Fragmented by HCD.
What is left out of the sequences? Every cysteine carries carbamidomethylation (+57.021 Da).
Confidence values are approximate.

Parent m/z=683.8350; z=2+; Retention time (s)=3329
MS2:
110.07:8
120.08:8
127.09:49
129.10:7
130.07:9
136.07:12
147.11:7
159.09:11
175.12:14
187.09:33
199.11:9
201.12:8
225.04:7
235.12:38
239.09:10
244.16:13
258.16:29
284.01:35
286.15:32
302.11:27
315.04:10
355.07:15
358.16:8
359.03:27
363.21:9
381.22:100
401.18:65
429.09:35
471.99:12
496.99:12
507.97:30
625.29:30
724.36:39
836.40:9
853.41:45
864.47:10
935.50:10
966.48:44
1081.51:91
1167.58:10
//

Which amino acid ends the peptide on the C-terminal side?
Lysine, symbol K.

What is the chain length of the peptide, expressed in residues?
11 residues long.

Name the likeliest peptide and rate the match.
1) VWDLEVEDPHK (99%)

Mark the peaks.
immonium H (110.07); y1-H2O+ (129.10); y1+ (147.11); immonium W (159.09); internal-PH (235.12); a2+ (258.16); b2+ (286.15); internal-WD (302.11); internal-DLE (358.16); y3-H2O+ (363.21); y3+ (381.22); b3+ (401.18); y5+ (625.29); y6+ (724.36); y8+ (966.48); y9+ (1081.51)

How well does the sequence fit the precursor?
Theory gives m/z 683.8355; the error is then -0.8 ppm.

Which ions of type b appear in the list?
b2 and b3.